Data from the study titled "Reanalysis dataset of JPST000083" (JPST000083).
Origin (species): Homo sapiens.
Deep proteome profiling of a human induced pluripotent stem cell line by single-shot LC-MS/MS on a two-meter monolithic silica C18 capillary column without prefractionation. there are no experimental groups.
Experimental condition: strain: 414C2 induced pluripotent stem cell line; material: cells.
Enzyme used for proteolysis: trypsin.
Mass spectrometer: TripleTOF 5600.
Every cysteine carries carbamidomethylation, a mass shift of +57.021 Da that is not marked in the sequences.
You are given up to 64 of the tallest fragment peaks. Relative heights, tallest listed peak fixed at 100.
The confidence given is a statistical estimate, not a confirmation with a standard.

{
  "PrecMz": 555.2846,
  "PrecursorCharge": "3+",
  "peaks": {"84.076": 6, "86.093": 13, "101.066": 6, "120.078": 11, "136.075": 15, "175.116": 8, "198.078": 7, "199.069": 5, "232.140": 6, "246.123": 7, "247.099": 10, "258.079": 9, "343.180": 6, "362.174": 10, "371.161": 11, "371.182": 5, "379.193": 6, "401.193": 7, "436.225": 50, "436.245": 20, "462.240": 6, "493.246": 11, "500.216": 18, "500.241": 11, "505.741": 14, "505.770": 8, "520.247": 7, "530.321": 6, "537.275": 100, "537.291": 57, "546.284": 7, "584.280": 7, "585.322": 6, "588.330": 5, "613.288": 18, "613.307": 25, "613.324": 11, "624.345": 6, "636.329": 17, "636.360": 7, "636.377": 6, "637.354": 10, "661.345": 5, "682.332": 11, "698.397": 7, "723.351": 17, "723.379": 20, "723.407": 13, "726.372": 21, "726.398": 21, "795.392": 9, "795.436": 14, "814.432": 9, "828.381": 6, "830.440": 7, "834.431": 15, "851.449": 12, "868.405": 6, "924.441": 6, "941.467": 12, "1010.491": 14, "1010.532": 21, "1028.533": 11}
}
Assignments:
175.116  y1
232.140  y2
343.180  a3
371.182  b3
436.225  y4
500.216  internal PCLE
520.247  y5-NH3
537.275  y5
613.307  b5
723.379  y7
726.398  b6
795.392  b7-H2O
851.449  y8
924.441  b8-NH3
941.467  b8
1010.491  b9-H2O
Ranking:
1) LPCLEISQSVTGFGR (99%)
Modified residues: only the fixed ones | Elemental formula: C72H118N20O23S | Mass error: -4.8 ppm | Share of listed intensity explained: 38% | Cleavages seen: 9 of 14 | Protein's organism: Homo sapiens | Neutral mass: 1662.832 Da | Residues the ladder does not order: L1-C3, L4-E5, S9-V10, G12-F13